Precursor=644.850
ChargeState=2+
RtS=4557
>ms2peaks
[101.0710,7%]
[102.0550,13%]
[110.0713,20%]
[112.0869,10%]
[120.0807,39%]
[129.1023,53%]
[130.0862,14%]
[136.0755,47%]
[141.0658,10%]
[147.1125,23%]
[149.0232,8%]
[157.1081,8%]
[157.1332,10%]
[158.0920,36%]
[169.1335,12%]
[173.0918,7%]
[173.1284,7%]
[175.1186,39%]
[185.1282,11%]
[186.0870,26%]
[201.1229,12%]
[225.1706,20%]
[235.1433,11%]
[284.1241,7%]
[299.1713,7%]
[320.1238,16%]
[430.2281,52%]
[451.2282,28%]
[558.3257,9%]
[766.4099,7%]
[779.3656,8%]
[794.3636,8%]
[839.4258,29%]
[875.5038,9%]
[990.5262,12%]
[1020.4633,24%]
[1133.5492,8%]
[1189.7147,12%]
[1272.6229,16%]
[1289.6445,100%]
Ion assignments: y1 = 147.1125, y4 = 430.2281, y5 = 558.3257, y8 = 875.5038, y9 = 990.5262, b2 = 186.0870, b3 = 299.1713, y1-H2O = 129.1023, y1-NH3 = 130.0862, a2 = 158.0920, internal-PGE = 284.1241, internal-N[Deamidated]GF = 320.1238, imm. E = 102.0550, imm. F = 120.0807
Best candidate: NALN[Deamidated]GFLKPGEK [0.99]
Chemical formula: C58H93N15O18
Bonds covered: 6 of 11
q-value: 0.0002
Measured neutral mass: 1287.685 Da
Residues the ladder does not order: N1-A2, G5-L7, P9-E11

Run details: The sample originates from Schistosoma mansoni. Sample details: material: male posterior third (back end); time: adult, 45 days after mouse infection; sex: male. Digestion enzyme: trypsin.